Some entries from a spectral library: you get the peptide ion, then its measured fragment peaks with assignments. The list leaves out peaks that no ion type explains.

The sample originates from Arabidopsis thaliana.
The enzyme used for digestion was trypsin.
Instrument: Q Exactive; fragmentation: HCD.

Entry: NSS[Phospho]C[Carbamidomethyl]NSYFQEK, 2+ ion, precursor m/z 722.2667
174.09/48 <a2>
202.08/44 <b2>
258.14/30 <y2-H2O>
271.10/16 <b3-H3PO4>
276.15/54 <y2>
369.08/17 <b3>
386.20/16 <y3-H2O>
387.19/20 <y3-NH3>
404.21/49 <y3>
431.13/18 <b4-H3PO4>
551.28/88 <y4>
572.74/73 <y9-H3PO4++>
616.26/81 <y10-H3PO4++>
673.28/65 <p-H3PO4++>
713.26/25 <p-H2O++>
713.76/34 <p-NH3++>
714.35/42 <y5>
801.38/85 <y6>
898.40/15 <y7-NH3>
915.42/72 <y7>
1057.44/11 <y8-H2O>
1075.45/100 <y8>
1144.47/39 <y9-H3PO4>
1242.45/41 <y9>
How sure: 99%

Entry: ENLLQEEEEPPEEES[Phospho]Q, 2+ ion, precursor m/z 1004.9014
216.10/7 <a2>
226.08/2 <b2-H2O>
227.10/2 <internal EP>
241.08/2 <internal EE-H2O>
242.15/2 <internal LQ>
244.09/8 <b2>
258.11/3 <internal QE>
259.09/4 <internal EE>
314.07/3 <y2>
324.16/3 <internal EPP>
339.17/6 <b3-H2O>
345.14/2 <y3-H3PO4>
357.18/16 <b3>
370.12/3 <internal EEE-H2O>
387.15/3 <internal QEE>
388.14/3 <internal EEE>
443.12/2 <y3>
452.25/5 <b4-H2O>
453.20/5 <internal EEPP>
470.26/5 <b4>
474.18/2 <y4-H3PO4>
516.19/3 <internal QEEE>
572.16/2 <y4>
580.31/2 <b5-H2O>
581.30/3 <b5-NH3>
582.24/7 <internal PPEEE>
598.32/6 <b5>
700.28/6 <y6-H3PO4>
709.35/3 <b6-H2O>
710.34/3 <b6-NH3>
727.36/5 <b6>
797.33/60 <y7-H3PO4>
798.25/5 <y6>
839.38/4 <b7-NH3>
856.41/4 <b7>
877.30/3 <y7-H2O>
895.31/100 <y7>
968.42/4 <b8-NH3>
985.45/7 <b8>
1024.35/3 <y8>
1096.48/4 <b9-H2O>
1097.47/6 <b9-NH3>
1114.49/23 <b9>
1184.46/2 <y10-H3PO4>
1313.50/2 <y11-H3PO4>
1411.47/2 <y11>
How sure: 99%

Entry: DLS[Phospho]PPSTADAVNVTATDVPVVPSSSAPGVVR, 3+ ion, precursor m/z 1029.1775
214.12/3 <internal VN>
229.12/4 <b2>
288.12/3 <internal TAD>
296.20/23 <internal VPV>
298.14/3 <b3-H3PO4>
389.17/8 <internal TATD>
396.12/5 <b3>
478.76/18 <y10++>
527.33/9 <y5>
528.29/7 <y11++>
598.37/3 <y6>
626.36/28 <y13++>
680.33/3 <b7-H3PO4>
685.40/2 <y7>
772.43/3 <y8>
859.47/4 <y9>
937.43/5 <b10-H3PO4>
956.52/100 <y10>
996.52/3 <p-H3PO4+++>
1036.50/16 <b11-H3PO4>
1055.59/11 <y11>
1150.54/3 <b12-H3PO4>
1154.66/4 <y12>
1249.62/9 <b13-H3PO4>
1251.71/95 <y13>
1347.57/4 <b13>
1350.78/3 <y14>
1421.70/3 <b15-H3PO4>
1465.80/3 <y15>
1566.85/4 <y16>
1735.75/2 <b17>
1736.83/11 <b18-H3PO4>
1834.81/6 <b18>
How sure: 98%

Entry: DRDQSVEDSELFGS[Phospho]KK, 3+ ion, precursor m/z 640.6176
199.07/2 <internal SE-H2O>
217.08/3 <internal SE>
227.07/1 <internal ED-H2O>
245.08/2 <internal ED>
275.21/2 <y2>
301.63/2 <b5++>
331.21/3 <y6-H3PO4++>
342.16/2 <b6-H2O++>
401.25/8 <y4-H3PO4>
415.68/2 <b7++>
439.24/4 <y8-H3PO4++>
473.20/2 <b8++>
496.76/3 <y9-H3PO4++>
515.22/3 <b4>
516.71/3 <b9++>
548.32/17 <y5-H3PO4>
561.28/2 <y10-H3PO4++>
572.23/4 <b10-H2O++>
581.24/2 <b10++>
584.24/4 <b5-H2O>
602.25/10 <b5>
607.96/100 <p-H3PO4+++>
646.29/4 <y5>
661.40/10 <y6-H3PO4>
673.33/2 <a6>
701.32/14 <b6>
759.38/3 <y6>
790.44/4 <y7-H3PO4>
830.36/6 <b7>
877.48/5 <y8-H3PO4>
945.39/9 <b8>
992.51/6 <y9-H3PO4>
1014.41/2 <b9-H2O>
1032.42/4 <b9>
1121.55/6 <y10-H3PO4>
1161.47/14 <b10>
1274.55/3 <b11>
How sure: 99%

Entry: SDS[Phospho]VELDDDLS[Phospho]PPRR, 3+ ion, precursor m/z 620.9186
175.07/22 <a2>
175.12/12 <y1>
185.06/4 <b2-H2O>
203.07/27 <b2>
263.17/47 <y4++>
272.09/45 <b3-H3PO4>
354.22/39 <y6-H3PO4++>
370.07/6 <b3>
371.16/30 <b4-H3PO4>
403.21/6 <y6++>
411.73/19 <y7-H3PO4++>
469.25/22 <y8-H3PO4++>
500.20/11 <b5-H3PO4>
518.23/12 <y8++>
525.33/29 <y4>
526.76/42 <y9-H3PO4++>
575.75/29 <y9++>
583.30/59 <y10-H3PO4++>
588.26/41 <p-H3PO4+++>
598.18/6 <b5>
613.28/7 <b6-H3PO4>
632.29/34 <y10++>
647.82/100 <y11-H3PO4++>
687.81/21 <y11-H2O++>
696.81/47 <y11++>
746.35/11 <y12++>
780.86/23 <y13-H3PO4++>
829.84/11 <y13++>
How sure: 99%

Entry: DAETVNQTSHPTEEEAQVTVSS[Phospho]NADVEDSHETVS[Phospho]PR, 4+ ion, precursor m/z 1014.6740
316.11/39 <b3>
399.15/51 <b4-H2O>
417.16/38 <b4>
439.17/26 <y3>
498.22/52 <b5-H2O>
516.23/20 <b5>
639.28/11 <y5>
758.33/12 <b7>
761.32/13 <y13++>
818.33/13 <y14++>
834.85/30 <b15++>
852.85/20 <y15-H3PO4++>
870.37/33 <b16++>
896.36/52 <y16-H3PO4++>
901.83/14 <y15++>
902.33/17 <y15++ iso1>
925.89/19 <b17-NH3++>
934.40/43 <b17++>
945.35/51 <y16++>
974.93/13 <b18-H2O++>
983.93/49 <b18++>
992.42/18 <y8>
994.89/40 <y17++>
996.42/45 <y18-H3PO4++>
1010.42/23 <p-NH3++++>
1010.67/27 <p-NH3++++ iso1>
1025.46/16 <b19-H2O++>
1025.95/27 <b19-NH3++>
1034.46/19 <b19++>
1045.41/100 <y18++>
1074.99/14 <b20-H2O++>
1075.49/25 <b20-NH3++>
1083.47/12 <b10>
1084.48/12 <b10 iso1>
1094.95/37 <y19++>
1100.12/11 <y29+++>
1107.45/11 <y9>
1150.46/13 <y20-NH3++>
1180.82/25 <y31+++>
1213.84/15 <y32+++>
1236.49/14 <y10>
1247.53/15 <y33+++>
1335.56/14 <y11>
1668.70/14 <b15>
1739.74/26 <b16>
How sure: 95%